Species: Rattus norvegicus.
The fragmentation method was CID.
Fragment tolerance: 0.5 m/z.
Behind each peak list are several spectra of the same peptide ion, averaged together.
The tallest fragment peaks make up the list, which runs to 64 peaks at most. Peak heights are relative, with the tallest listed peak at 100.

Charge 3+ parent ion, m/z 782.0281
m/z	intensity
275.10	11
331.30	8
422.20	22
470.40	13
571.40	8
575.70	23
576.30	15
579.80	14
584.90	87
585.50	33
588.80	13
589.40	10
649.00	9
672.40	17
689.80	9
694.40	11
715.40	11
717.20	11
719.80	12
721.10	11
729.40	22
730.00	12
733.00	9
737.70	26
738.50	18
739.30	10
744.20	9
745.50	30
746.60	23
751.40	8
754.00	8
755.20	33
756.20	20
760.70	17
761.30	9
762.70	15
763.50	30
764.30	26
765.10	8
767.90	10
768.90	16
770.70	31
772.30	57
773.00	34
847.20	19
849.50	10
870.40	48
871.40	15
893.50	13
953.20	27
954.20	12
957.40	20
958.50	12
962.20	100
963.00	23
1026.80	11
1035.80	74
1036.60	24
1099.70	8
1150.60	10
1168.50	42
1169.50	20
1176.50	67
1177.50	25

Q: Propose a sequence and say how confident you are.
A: NC(+57.02)FPKPC(+57.02)GSQPNSPTPEDLAK
Confidence: 99%

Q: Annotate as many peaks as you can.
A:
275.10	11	b_2
331.30	8	y_3
422.20	22	b_3
470.40	13	n/a
571.40	8	n/a
575.70	23	n/a
576.30	15	n/a
579.80	14	b_10-18(2+)
584.90	87	y_11(2+)
585.50	33	n/a
588.80	13	b_10(2+)
589.40	10	n/a
649.00	9	y_12(2+)
672.40	17	y_6
689.80	9	n/a
694.40	11	b_12(2+)
715.40	11	n/a
717.20	11	n/a
719.80	12	n/a
721.10	11	y_14(2+)
729.40	22	n/a
730.00	12	n/a
733.00	9	n/a
737.70	26	b_13(2+)
738.50	18	n/a
739.30	10	n/a
744.20	9	b_6 or y_20(3+)
745.50	30	n/a
746.60	23	n/a
751.40	8	n/a
754.00	8	n/a
755.20	33	n/a
756.20	20	n/a
760.70	17	n/a
761.30	9	n/a
762.70	15	n/a
763.50	30	n/a
764.30	26	n/a
765.10	8	n/a
767.90	10	n/a
768.90	16	n/a
770.70	31	n/a
772.30	57	n/a
773.00	34	n/a
847.20	19	n/a
849.50	10	y_16(2+)
870.40	48	y_8
871.40	15	y_8 iso1
893.50	13	n/a
953.20	27	n/a
954.20	12	n/a
957.40	20	y_9
958.50	12	y_9 iso1
962.20	100	y_18(2+)
963.00	23	n/a
1026.80	11	n/a
1035.80	74	y_19(2+)
1036.60	24	n/a
1099.70	8	b_20(2+)
1150.60	10	n/a
1168.50	42	y_11
1169.50	20	y_11 iso1
1176.50	67	b_10
1177.50	25	b_10 iso1

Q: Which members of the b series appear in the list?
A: b2, b3, b10, b12, b13 and b20.

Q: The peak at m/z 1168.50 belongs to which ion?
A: The annotation at m/z 1168.50 is y_11, which stands for the last 11 residues (PNSPTPEDLAK), charge 1+.

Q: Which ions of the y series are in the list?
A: y3, y6, y8, y9, y11, y12, y14, y16, y18 and y19.

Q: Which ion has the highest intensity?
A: The ion y_18(2+) accounts for m/z 962.20: the last 18 residues (PKPCGSQPNSPTPEDLAK), charge 2+.